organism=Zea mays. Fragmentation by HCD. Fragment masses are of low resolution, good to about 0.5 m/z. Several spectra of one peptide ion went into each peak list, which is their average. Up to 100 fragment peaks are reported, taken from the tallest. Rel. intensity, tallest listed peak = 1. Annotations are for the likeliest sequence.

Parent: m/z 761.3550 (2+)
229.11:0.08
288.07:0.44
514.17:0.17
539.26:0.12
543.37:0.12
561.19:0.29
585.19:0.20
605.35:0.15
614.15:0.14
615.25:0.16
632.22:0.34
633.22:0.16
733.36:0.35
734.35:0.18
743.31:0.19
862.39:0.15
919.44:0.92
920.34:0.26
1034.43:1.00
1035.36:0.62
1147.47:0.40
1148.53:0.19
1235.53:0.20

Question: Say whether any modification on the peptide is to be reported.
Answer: None to report.

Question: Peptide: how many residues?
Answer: Residue count: 15.

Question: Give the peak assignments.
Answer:
mz,ion
561.19,y5
632.22,y6
733.36,y7
862.39,y8
919.44,y9
1034.43,y10
1147.47,y11
288.07,b3
615.25,y6-NH3
585.19,b6-H2O
633.22,y6 iso1
734.35,y7 iso1
920.34,y9 iso1
1035.36,y10 iso1
1148.53,y11 iso1

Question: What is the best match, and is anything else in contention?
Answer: TDASLDGETATSTPR (99%)

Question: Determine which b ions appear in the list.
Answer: b3.

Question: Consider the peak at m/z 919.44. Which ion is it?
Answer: The m/z 919.44 peak is y9, meaning the last 9 residues (GETATSTPR), charge 1+.